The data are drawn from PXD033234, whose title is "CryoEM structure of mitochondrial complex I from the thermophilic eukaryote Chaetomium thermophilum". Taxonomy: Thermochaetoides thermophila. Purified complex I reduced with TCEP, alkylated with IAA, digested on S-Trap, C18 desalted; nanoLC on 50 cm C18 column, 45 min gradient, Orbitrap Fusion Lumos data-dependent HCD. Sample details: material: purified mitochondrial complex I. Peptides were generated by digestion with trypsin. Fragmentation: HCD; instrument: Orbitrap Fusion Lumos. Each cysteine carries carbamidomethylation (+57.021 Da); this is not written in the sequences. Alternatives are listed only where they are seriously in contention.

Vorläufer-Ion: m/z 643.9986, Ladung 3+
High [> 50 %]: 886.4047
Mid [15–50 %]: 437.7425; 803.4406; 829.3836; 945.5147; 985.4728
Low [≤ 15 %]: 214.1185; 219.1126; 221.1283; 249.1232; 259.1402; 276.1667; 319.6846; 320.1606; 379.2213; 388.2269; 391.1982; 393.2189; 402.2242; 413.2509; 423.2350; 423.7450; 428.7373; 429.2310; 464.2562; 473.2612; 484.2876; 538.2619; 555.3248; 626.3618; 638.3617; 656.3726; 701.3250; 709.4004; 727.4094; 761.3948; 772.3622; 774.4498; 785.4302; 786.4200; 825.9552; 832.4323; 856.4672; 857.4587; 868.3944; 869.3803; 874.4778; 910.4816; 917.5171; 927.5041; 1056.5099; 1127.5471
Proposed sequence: NGKLAATFAAVGGAYDFTR
Match confidence: 99%
Precursor mass error: -0.3 ppm; Matched intensity: 95%; Bonds covered: 14 of 18; Protein's organism: Chaetomium thermophilum; Observed mass: 1928.974 Da; Residues the ladder does not order: N1-L4, T18-R19
Peak annotations: int VGG = 214.1185 | int FA = 219.1126 | int TF-CO = 221.1283 | int TF = 249.1232 | y2-NH3 = 259.1402 | y2 = 276.1667 | b7-H2O++ = 319.6846 | int ATF = 320.1606 | int AATF = 391.1982 | b8-H2O++ = 393.2189 | b8++ = 402.2242 | b4 = 413.2509 | y3 = 423.2350 | b9-H2O++ = 428.7373 | b9-NH3++ = 429.2310 | b9++ = 437.7425 | b10-H2O++ = 464.2562 | b10++ = 473.2612 | b5 = 484.2876 | y4 = 538.2619 | b6 = 555.3248 | b7-H2O = 638.3617 | b7 = 656.3726 | y5 = 701.3250 | y6 = 772.3622 | b8-H2O = 785.4302 | b8-NH3 = 786.4200 | b8 = 803.4406 | y7 = 829.3836 | b9-H2O = 856.4672 | b9-NH3 = 857.4587 | y8-H2O = 868.3944 | y8-NH3 = 869.3803 | b9 = 874.4778 | y8 = 886.4047 | a10 = 917.5171 | b10-H2O = 927.5041 | b10 = 945.5147 | y9 = 985.4728 | y10 = 1056.5099 | y11 = 1127.5471